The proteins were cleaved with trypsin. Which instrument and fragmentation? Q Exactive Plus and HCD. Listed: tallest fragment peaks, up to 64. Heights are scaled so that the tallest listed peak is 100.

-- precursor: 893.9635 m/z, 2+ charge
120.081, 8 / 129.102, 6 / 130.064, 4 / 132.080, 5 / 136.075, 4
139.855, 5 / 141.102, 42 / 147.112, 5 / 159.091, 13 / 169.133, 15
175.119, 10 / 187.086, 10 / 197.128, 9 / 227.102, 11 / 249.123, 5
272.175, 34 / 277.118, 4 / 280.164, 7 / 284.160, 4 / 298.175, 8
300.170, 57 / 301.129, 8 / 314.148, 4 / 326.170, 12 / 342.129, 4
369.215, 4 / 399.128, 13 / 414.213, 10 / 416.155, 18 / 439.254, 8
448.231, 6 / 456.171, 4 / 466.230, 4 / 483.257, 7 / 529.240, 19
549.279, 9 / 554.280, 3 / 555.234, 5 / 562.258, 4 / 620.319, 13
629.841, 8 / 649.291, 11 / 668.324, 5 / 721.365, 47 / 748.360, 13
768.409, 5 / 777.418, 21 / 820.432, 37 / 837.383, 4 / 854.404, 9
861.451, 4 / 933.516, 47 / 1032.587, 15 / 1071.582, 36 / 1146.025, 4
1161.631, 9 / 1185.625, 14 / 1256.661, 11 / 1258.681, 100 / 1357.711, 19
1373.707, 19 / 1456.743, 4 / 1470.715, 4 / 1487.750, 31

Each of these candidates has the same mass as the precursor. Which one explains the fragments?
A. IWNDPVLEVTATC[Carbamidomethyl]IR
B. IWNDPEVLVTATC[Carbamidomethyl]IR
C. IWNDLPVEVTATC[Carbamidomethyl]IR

B fits best. b and y ion matches: 14 for A, 17 for B and 13 for C.

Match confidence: 0.99
Identified fragments:
immonium W: 159.091
y1+: 175.119
internal PE: 227.102
a2+: 272.175
b2+: 300.170
internal WN: 301.129
internal PEV: 326.170
internal DPE: 342.129
b3+: 414.213
internal WND: 416.155
internal PEVL: 439.254
y3+: 448.231
internal NDPE: 456.171
b4+: 529.240
y4+: 549.279
y5+: 620.319
y11++: 629.841
y6+: 721.365
y7+: 820.432
b7-NH3+: 837.383
b7+: 854.404
y8+: 933.516
y9+: 1032.587
y10+: 1161.631
y11+: 1258.681
y12+: 1373.707
y13-NH3+: 1470.715
y13+: 1487.750